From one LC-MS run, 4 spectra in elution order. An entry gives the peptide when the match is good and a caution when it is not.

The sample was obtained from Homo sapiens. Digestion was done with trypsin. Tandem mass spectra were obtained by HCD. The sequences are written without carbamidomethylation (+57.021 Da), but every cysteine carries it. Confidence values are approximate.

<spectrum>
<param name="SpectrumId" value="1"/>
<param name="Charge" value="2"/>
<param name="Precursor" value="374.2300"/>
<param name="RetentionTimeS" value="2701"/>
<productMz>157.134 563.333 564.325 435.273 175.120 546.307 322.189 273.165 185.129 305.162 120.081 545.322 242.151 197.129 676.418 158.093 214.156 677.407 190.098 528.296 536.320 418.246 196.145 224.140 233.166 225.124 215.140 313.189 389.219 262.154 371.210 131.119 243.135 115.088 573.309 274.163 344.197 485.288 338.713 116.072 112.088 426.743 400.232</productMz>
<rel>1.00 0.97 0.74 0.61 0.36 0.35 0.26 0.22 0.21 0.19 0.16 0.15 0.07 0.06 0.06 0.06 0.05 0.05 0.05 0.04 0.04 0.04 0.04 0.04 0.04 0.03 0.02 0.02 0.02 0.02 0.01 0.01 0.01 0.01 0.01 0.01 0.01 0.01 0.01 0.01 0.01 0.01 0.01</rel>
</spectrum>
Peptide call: ALQLFR, 70% / AIQIFR, 30%
Leucine and isoleucine cannot be told apart here.
Fragment matches, taking the likeliest candidate: R-NH3 immonium (112.088) | F immonium (120.081) | a2 (157.134) | y1-NH3 (158.093) | y1 (175.120) | b2 (185.129) | int. LQ-CO (214.156) | int. LQ (242.151) | y2-NH3 (305.162) | b3 (313.189) | y2 (322.189) | y5++ (338.713) | int. QLF (389.219) | y3-NH3 (418.246) | y3 (435.273) | y4-H2O (545.322) | y4-NH3 (546.307) | y4 (563.333) | y5 (676.418)

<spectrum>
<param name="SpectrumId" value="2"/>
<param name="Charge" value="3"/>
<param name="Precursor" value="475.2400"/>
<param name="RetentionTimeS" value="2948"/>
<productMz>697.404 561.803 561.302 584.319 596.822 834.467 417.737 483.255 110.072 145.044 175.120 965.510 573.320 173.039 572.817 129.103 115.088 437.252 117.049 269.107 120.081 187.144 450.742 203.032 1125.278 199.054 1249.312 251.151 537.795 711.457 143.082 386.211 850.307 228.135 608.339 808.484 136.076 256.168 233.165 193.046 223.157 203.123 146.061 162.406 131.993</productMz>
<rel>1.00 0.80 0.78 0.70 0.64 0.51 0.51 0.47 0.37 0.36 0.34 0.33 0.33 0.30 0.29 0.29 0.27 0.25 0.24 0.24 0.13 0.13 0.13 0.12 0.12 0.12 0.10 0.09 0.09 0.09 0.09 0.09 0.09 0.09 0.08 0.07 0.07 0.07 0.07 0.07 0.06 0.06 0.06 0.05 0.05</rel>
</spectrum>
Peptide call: CAAGVMHLFYVR, 99%
Fragment matches: H immonium (110.072) | int. AA-CO (115.088) | F immonium (120.081) | Y immonium (136.076) | int. AA (143.082) | y1 (175.120) | int. HL-CO (223.157) | int. AGV (228.135) | int. HL (251.151) | int. MH (269.107) | y6++ (417.737) | y3 (437.252) | y7++ (483.255) | y9++ (561.302) | y9++ isotope (561.803) | y4 (584.319) | y10++ (596.822) | y5 (697.404) | y6 (834.467) | y7 (965.510)

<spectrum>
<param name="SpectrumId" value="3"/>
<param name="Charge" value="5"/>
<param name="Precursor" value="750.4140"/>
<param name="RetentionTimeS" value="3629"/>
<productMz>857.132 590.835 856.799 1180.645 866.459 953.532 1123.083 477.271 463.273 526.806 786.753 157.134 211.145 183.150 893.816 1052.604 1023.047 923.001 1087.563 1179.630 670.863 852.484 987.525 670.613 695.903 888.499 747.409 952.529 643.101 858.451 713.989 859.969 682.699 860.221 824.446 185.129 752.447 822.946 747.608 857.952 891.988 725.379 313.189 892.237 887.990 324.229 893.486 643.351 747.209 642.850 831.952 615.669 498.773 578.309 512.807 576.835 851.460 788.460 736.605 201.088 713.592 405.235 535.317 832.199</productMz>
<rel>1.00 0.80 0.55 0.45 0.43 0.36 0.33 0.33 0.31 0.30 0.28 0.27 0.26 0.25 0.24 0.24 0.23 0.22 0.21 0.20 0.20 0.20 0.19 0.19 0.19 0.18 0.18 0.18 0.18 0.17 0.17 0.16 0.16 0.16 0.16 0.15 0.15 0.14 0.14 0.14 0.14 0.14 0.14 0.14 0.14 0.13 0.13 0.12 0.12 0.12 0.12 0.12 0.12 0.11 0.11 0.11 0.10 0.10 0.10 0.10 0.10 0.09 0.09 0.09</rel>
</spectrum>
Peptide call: ALQLFRSHVQPLLAEAEISFTLMLTERRNHAR, 90%
Fragment matches: a2 (157.134) | int. PL-CO (183.150) | b2 (185.129) | int. AE (201.088) | int. PL (211.145) | b3 (313.189) | int. PLL (324.229) | y6++ (405.235) | b8++ (477.271) | b9++ (526.806) | b10++ (590.835) | y15+++ (615.669) | b12++ (695.903) | y30^5 (713.592) | y18+++ (725.379) | b13++ (752.447) | y20+++ (786.753) | y13++ (822.946) | y21+++ (824.446) | b15++ (852.484) | y22+++ (856.799) | y22+++ isotope (857.132) | y14-NH3++ (857.952) | y14-NH3++ isotope (858.451) | y14++ (866.459) | y15++ (923.001) | b17++ (952.529) | b8 (953.532) | y16++ (987.525) | y17++ (1023.047) | b9 (1052.604) | y18++ (1087.563) | y19++ (1123.083) | y20++ (1179.630)

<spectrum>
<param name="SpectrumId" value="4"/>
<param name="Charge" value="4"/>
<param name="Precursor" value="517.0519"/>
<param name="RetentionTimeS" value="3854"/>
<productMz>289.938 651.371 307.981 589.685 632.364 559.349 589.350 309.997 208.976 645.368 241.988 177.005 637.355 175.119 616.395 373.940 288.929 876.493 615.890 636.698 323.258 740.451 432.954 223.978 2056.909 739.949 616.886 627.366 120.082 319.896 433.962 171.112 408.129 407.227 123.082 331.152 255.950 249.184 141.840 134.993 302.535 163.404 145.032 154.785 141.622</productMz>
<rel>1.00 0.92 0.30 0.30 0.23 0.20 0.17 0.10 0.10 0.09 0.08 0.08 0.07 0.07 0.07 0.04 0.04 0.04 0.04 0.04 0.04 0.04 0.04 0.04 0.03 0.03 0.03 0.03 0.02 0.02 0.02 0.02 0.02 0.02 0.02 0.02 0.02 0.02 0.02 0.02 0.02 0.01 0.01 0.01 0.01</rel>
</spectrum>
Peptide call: LGEMRFTLGTFLRLAALR, 90%
Fragment matches: F immonium (120.082) | b2 (171.112) | y1 (175.119) | y10++ (559.349) | y15+++ (589.350) | y15+++ isotope (589.685) | y11++ (615.890) | y16+++ (632.364) | y17+++ (651.371) | y13++ (739.949) | y13++ isotope (740.451)